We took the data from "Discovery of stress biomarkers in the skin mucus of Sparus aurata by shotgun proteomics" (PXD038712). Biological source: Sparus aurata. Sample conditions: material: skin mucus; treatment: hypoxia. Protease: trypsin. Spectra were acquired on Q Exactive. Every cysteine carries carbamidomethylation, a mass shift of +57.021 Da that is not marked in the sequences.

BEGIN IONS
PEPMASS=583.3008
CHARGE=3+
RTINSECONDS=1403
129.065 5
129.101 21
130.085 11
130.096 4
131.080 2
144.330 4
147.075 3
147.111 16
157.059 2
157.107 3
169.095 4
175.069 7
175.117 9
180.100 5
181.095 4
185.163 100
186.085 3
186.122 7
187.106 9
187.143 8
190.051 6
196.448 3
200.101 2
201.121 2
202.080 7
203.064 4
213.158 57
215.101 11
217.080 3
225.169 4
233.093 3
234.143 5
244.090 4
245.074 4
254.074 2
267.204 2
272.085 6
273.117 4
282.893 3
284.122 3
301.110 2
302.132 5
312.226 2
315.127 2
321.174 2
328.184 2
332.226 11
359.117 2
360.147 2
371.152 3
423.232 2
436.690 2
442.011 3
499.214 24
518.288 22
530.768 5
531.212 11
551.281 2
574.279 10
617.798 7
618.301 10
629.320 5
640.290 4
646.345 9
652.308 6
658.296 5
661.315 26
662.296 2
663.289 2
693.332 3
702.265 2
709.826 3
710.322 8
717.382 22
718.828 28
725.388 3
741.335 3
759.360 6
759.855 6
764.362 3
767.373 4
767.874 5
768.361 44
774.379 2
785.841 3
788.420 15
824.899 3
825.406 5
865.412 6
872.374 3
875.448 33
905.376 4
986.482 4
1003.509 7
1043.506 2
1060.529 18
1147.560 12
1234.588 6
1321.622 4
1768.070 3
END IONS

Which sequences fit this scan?
- VLVDSSSGQSAAQGEGKK (99%)

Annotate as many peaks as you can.
y1-H2O	129.101
y1-NH3	130.085
int. SS-CO	147.075
y1	147.111
int. SS-H2O	157.059
int. SS	175.069
a2	185.163
int. GQ	186.085
int. GK	186.122
int. VD-CO	187.106
int. AQ	200.101
int. DS	203.064
b2	213.158
int. VD	215.101
int. GEG	244.090
int. SGQ	273.117
int. VDS-H2O	284.122
int. VDS	302.132
b3	312.226
int. QGE	315.127
int. LVD	328.184
y3	332.226
int. SSGQ	360.147
y5	518.288
y11++	530.768
y12++	574.279
y13++	617.798
y13++ M+1	618.301
y6-NH3	629.320
y6	646.345
y14-H2O++	652.308
y14++	661.315
y15-H2O++	709.826
y7	717.382
y15++	718.828
y16-H2O++	759.360
y16-NH3++	759.855
y16++	768.361
y8	788.420
y17++	824.899
y17++ M+1	825.406
y9	875.448
y10-NH3	986.482
y10	1003.509
y11-NH3	1043.506
y11	1060.529
y12	1147.560
y13	1234.588
y14	1321.622

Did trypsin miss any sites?
Missed cleavages: 1; C-terminal to K17.